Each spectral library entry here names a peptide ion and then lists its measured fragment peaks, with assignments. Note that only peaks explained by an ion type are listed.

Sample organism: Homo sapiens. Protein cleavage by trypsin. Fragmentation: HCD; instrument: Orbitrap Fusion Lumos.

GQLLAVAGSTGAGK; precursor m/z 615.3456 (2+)
129.066 : 9 int AG
129.102 : 8 y1-H2O
143.118 : 3 int AV-CO
147.113 : 3 y1
169.061 : 30 b2-NH3
171.113 : 3 int AV
185.128 : 4 int LA
186.087 : 100 b2
186.123 : 3 y2-H2O
199.180 : 8 int LL-CO
204.134 : 9 y2
227.175 : 11 int LL
242.150 : 3 int QL
271.176 : 2 a3
275.171 : 4 y3
282.144 : 3 b3-NH3
284.197 : 3 int LAV
298.212 : 7 int LLA
299.171 : 69 b3
332.192 : 13 y4
384.260 : 4 a4
395.228 : 3 b4-NH3
397.281 : 3 int LLAV
412.255 : 9 b4
433.240 : 9 y5
455.297 : 5 a5
466.266 : 3 y11++
483.292 : 10 b5
520.272 : 8 y6
559.284 : 2 y7-H2O
577.293 : 46 y7
648.330 : 56 y8
747.398 : 38 y9
818.435 : 51 y10
931.519 : 25 y11
1044.601 : 4 y12
Probability correct: 99%